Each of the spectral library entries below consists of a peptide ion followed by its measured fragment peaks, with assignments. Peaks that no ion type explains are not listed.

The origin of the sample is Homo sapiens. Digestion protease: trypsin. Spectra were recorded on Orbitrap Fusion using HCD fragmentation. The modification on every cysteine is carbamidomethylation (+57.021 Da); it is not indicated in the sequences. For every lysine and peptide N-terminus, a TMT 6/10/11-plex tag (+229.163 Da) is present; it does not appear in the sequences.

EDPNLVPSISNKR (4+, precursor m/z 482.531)
175.119 37 [y1+]
212.103 26 [int PN]
230.170 77 [intact tag]
344.212 38 [y7+++]
467.287 89 [y6++]
474.240 203 [b2+]
506.810 32 [y7-H2O++]
507.303 40 [y7-NH3++]
515.814 999 [y7++]
565.348 59 [y8++]
571.292 67 [b3+]
657.341 48 [a4+]
685.336 480 [b4+]
716.428 24 [y4-NH3+]
770.425 85 [a5+]
798.420 214 [b5+]
Probability: 99%

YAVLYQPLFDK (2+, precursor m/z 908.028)
230.170 631 [intact tag]
365.238 124 [a1+]
376.275 705 [y1+]
393.233 227 [b1+]
436.276 79 [a2+]
464.270 401 [b2+]
491.302 146 [y2+]
535.346 87 [a3+]
563.339 677 [b3+]
638.369 150 [y3+]
676.428 528 [b4+]
811.494 76 [a5+]
839.488 344 [b5+]
848.508 999 [y5+]
939.547 126 [a6+]
959.544 155 [y6-NH3+]
967.545 544 [b6+]
976.566 124 [y6+]
1139.630 332 [y7+]
1252.713 254 [y8+]
1351.786 114 [y9+]
1422.819 128 [y10+]
Probability: 99%

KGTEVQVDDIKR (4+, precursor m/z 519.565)
175.119 240 [y1+]
230.171 196 [intact tag]
294.218 61 [b1++]
322.732 58 [b2++]
323.234 999 [y3++]
380.748 899 [y4++]
437.774 254 [b4++]
487.308 240 [b5++]
515.066 135 [precursor-H2O++++]
515.315 118 [precursor-NH3++++]
515.353 99 [y2-NH3+]
551.338 349 [b6++]
600.873 90 [b7++]
601.364 123 [y8++]
634.381 221 [b11+++]
658.386 635 [b8++]
665.883 46 [y9++]
715.901 566 [b9++]
744.917 72 [y11++]
Probability: 99%